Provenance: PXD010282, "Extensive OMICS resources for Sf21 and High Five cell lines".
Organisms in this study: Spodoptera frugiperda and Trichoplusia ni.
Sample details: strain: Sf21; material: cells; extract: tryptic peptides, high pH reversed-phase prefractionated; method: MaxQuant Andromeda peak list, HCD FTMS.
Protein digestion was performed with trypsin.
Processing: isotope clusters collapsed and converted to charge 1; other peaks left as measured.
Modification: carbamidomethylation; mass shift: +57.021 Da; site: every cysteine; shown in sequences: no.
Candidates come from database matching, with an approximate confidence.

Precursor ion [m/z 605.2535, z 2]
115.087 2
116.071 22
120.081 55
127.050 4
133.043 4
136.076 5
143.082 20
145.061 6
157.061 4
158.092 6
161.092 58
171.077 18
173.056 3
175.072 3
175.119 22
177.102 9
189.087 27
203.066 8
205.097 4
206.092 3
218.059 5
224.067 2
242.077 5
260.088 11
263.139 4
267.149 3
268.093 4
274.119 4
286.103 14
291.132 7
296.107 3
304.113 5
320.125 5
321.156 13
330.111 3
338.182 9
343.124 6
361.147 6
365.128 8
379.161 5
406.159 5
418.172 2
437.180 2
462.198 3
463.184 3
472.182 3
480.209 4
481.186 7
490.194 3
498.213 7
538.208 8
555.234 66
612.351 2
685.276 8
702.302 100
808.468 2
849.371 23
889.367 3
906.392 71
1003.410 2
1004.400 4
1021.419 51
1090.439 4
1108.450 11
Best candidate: TSDGFFGCYR
Probability correct: 0.99
Next best: nothing close
PTMs: only the fixed ones
Chemical formula: C53H72N14O17S
Calculated mass: 1208.4921 Da
Precursor error: +0.3 ppm
Bonds covered: 9 of 9
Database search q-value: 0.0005
Source protein: Mitochondrial carrier homolog 2 (LOC118272516, A0A2H1W990)
Organism: Spodoptera frugiperda
Residues the ladder does not order: none
Fragment matches: 120.081 [imm. F]; 133.043 [imm. C(cam)]; 136.076 [imm. Y]; 145.061 [DG-CO internal]; 158.092 [y1-NH3]; 161.092 [a2]; 171.077 [b2-H2O]; 173.056 [DG internal]; 175.072 [SD-CO internal]; 175.119 [y1]; 177.102 [GF-CO internal]; 189.087 [b2]; 203.066 [SD internal]; 205.097 [GF internal]; 218.059 [GC internal]; 242.077 [SDG-H2O internal]; 260.088 [SDG internal]; 286.103 [b3-H2O]; 304.113 [b3]; 320.125 [DGF internal]; 321.156 [y2-NH3]; 338.182 [y2]; 343.124 [b4-H2O]; 365.128 [FGC internal]; 481.186 [y3-NH3]; 490.194 [b5-H2O]; 498.213 [y3]; 538.208 [y4-NH3]; 555.234 [y4]; 685.276 [y5-NH3]; 702.302 [y5]; 849.371 [y6]; 889.367 [y7-NH3]; 906.392 [y7]; 1003.410 [y8-H2O]; 1004.400 [y8-NH3]; 1021.419 [y8]; 1090.439 [y9-H2O]; 1108.450 [y9]